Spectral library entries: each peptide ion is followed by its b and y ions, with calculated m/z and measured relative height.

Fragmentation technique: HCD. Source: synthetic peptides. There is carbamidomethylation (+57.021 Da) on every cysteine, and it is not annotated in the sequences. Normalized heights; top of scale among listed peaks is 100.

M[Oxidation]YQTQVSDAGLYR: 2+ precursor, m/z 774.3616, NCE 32
175.119 16 y1
311.106 33 b2
338.182 12 y2
439.165 52 b3
451.266 5 y3
508.288 17 y4
540.212 12 b4
579.325 75 y5
668.271 6 b5
694.352 18 y6
700.844 1 y12 2+
767.339 3 b6
781.384 98 y7
880.452 70 y8
1008.511 48 y9
1109.559 100 y10
1237.617 38 y11
1400.680 6 y12

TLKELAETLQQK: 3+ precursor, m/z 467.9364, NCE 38
147.113 100 y1
215.139 72 b2
275.171 49 y2
343.234 26 b3
403.230 36 y3
409.224 9 y7 2+
472.277 41 b4
516.314 52 y4
585.361 22 b5
617.362 50 y5
656.398 15 b6
746.404 24 y6

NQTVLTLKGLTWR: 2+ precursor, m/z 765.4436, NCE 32
175.119 34 y1
243.109 80 b2
344.156 35 b3
361.198 5 y2
443.225 11 b4
462.246 10 y3
487.793 5 y8 2+
544.335 11 y9 2+
556.309 5 b5
575.330 7 y4
585.348 2 b11 2+
593.869 9 y10 2+
632.352 63 y5
644.393 22 y11 2+
657.357 5 b6
708.422 9 y12 2+
760.446 52 y6
873.531 41 y7
955.557 2 b9
974.578 90 y8
1087.662 100 y9
1169.689 3 b11
1186.731 42 y10
1287.778 54 y11

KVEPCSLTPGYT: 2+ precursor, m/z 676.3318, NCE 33
120.066 48 y1
228.171 9 b2
283.129 33 y2
340.150 3 y3
357.213 29 b3
437.203 100 y4
538.251 11 y5
614.297 3 b5
616.803 6 b11 2+
701.329 12 b6
814.413 19 b7
915.460 60 b8
1069.535 29 b10